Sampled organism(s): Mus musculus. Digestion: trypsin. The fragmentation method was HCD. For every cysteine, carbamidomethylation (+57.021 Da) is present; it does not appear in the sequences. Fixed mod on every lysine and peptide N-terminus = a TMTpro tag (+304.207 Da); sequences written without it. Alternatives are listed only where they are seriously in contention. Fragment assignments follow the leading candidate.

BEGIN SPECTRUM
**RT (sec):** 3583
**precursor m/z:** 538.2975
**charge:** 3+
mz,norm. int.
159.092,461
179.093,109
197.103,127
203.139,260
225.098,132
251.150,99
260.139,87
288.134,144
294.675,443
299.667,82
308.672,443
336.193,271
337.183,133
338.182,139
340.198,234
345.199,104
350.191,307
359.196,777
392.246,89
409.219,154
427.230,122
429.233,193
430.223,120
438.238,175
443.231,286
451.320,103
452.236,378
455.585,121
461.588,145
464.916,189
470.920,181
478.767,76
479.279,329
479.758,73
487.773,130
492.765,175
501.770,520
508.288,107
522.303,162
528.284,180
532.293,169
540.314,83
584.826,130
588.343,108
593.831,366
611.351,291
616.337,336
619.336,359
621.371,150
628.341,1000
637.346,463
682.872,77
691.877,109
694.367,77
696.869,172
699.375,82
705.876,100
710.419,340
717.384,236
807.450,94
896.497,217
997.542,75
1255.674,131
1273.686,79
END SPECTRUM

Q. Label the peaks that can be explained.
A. 203.139 is y2 +IA, 340.198 is y3 +H, 427.230 is y4 +S, 540.314 is y5 +L, 611.351 is y6 +A, 710.419 is y7 +V, 896.497 is y8 +W, 997.542 is y9 +T, 392.246 is b1 +S, 479.279 is b2 +S, 616.337 is b3 +H, 308.672 is b3++, 717.384 is b4 +T, 359.196 is b4++, 452.236 is b5++ +W, 501.770 is b6++ +V, 593.831 is b8++ +AL, 1273.686 is b9 +S, 637.346 is b9++, 705.876 is b10++ +H, 409.219 is y4-H2O, 522.303 is y5-H2O, 299.667 is b3-H2O++, 699.375 is b4-H2O, 350.191 is b4-H2O++, 443.231 is b5-H2O++, 492.765 is b6-H2O++, 528.284 is b7-H2O++, 584.826 is b8-H2O++, 1255.674 is b9-H2O, 628.341 is b9-H2O++, 696.869 is b10-H2O++, 588.343 is a3, 532.293 is precursor-H2O+++, 197.103 is int. SH-CO, 225.098 is int. SH, 251.150 is int. HI, 260.139 is int. TW-CO, 288.134 is int. TW, 338.182 is int. LSH, 159.092 is imm(W)

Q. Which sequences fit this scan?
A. SSHTWVALSHIA 0.99

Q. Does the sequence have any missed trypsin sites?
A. Zero.